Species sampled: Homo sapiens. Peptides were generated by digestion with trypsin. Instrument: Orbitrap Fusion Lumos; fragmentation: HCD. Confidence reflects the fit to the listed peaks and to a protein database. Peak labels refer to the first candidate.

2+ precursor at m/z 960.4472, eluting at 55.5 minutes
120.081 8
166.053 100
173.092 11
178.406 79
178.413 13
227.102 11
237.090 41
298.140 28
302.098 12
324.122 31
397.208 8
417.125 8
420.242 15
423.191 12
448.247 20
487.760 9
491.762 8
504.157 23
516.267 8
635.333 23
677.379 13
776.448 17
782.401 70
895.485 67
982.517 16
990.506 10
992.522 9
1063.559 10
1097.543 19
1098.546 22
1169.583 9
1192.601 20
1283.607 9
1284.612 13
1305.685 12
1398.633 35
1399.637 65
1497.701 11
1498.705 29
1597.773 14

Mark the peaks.
mz,ion
166.05,y1 +M(+15.99)
237.09,y2 +A
324.12,y3 +S
423.19,y4 +V
420.24,b1 +(+304.21)-D
635.33,b4 +GGT
782.40,b5 +F
895.49,b6 +I
982.52,b7 +S
1097.54,b8 +D
1283.61,b10 +AD
1398.63,b11 +D
1497.70,b12 +V
173.09,y2-64
302.10,internal DAD
417.13,internal DADD
120.08,imm F
1098.55,b8 13C
1284.61,b10 13C

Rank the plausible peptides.
(+304.21)-DGGTFISDADDVVSAM(+15.99) (0.99)

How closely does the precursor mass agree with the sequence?
The calculated m/z comes out at 960.4468, for an error of +0.4 ppm.

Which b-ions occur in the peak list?
b1, b4, b5, b6, b7, b8, b10, b11 and b12.